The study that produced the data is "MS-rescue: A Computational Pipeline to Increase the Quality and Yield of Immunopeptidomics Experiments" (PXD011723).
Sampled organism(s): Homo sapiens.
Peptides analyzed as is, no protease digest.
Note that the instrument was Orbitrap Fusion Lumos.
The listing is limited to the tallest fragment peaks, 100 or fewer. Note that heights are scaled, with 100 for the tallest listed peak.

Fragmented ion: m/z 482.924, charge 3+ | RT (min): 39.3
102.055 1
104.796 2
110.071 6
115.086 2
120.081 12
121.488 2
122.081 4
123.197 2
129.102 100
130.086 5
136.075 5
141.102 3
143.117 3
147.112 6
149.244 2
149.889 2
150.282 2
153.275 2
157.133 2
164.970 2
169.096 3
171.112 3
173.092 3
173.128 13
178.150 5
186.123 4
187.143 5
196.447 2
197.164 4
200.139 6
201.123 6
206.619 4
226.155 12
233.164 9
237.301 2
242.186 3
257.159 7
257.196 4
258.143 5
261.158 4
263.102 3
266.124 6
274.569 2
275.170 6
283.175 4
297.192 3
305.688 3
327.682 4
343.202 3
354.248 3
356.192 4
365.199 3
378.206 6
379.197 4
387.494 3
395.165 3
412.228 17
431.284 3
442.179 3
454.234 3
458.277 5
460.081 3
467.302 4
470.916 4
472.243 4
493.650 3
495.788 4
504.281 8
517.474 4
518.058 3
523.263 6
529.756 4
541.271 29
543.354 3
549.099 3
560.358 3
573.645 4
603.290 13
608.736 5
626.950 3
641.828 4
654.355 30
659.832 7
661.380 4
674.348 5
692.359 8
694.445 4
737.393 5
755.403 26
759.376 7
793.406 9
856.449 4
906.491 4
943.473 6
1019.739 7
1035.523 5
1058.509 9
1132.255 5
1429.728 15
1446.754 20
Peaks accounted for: y1 +K (147.112) | y2 +Q (275.170) | y3 +H (412.228) | y3^2 (206.619) | y4 +E (541.271) | y5 +L (654.355) | y5^2 (327.682) | y6 +T (755.403) | y6^2 (378.206) | y7 +T (856.449) | y8 +S (943.473) | y8^2 (472.243) | y9 +D (1058.509) | y9^2 (529.756) | y10^2 +F (603.290) | y11^2 +L (659.832) | b2 +KL (242.186) | b4 +FD (504.281) | b6 +ST (692.359) | b7 +T (793.406) | b8 +L (906.491) | b9 +E (1035.523) | y1-18 (129.102) | y1-17 (130.086) | y2-18 (257.159) | y2-17 (258.143) | y4-18 (523.263) | y6-18 (737.393) | b3-18^2 (186.123) | b6-18 (674.348) | b11-18^2 (641.828) | prec (1446.754) | LF-28 internal (233.164) | LF internal (261.158) | FD internal (263.102) | HQ internal (266.124) | EHQ internal (395.165) | imm E (102.055) | imm H (110.071) | imm F (120.081)
Peptide matches:
1. KLFDSTTLEHQK: near certain, 99%
Calculated monoisotopic mass: 1445.7514 Da
Matched intensity: 64%
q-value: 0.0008
Observed mass: 1445.750 Da
Stretches of unproven order: none